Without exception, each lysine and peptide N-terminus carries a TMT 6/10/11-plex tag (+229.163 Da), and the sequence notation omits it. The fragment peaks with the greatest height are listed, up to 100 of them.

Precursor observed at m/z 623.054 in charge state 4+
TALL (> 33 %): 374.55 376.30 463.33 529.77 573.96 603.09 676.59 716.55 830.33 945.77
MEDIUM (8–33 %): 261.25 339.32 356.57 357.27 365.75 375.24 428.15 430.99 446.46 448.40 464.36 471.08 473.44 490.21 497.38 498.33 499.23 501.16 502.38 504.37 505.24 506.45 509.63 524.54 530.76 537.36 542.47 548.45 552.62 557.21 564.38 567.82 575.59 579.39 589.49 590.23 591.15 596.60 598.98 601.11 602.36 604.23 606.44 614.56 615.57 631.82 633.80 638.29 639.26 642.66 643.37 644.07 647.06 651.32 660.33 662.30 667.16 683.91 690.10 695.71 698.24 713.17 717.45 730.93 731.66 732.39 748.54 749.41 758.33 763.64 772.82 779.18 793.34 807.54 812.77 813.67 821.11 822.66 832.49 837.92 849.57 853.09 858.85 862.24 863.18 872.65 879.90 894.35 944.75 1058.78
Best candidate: DTPTSVDLM[Oxidation]GGAS[Phospho]PSPSTSK
Confidence: 60%
Next best: DTPTSVDLM[Oxidation]GGASPS[Phospho]PSTSK, 35%
These differ only in where the modification sits.
Observed mass: 2488.187 Da
Ions assigned, taking the likeliest candidate: 376.30 = y1, 463.33 = y2, 464.36 = y2 iso1, 564.38 = y3, 614.56 = y10^2, 631.82 = b10^2, 651.32 = y4, 660.33 = b11^2, 716.55 = y12^2, 748.54 = y5, 822.66 = b15-H3PO4^2, 830.33 = y14^2 or b6, 879.90 = y15^2

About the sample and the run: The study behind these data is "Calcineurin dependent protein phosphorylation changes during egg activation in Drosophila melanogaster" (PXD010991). Material from Drosophila melanogaster was analysed. 500-600 oocytes or eggs homogenized, alkylated, acetone-precipitated, trypsin digested, TMT10plex labelled, pooled; high-pH reversed-phase fractionation or TiO2 phosphopeptide enrichment; nanoLC C18 on Orbitrap Fusion, HCD MS2 (global) or MSA SPS-MS3 / neutral-loss-triggered MS3 (phospho). Conditions of this sample: material: mature oocytes and activated unfertilized eggs (mixed in TMT set); extract: global proteome (high-pH reversed-phase fractions combined); mixed conditions: control and calcineurin-perturbed germline, oocyte and activated egg. Protein cleavage by trypsin. Acquired on Orbitrap Fusion. MS2 resolution: low (0.5 m/z tolerance).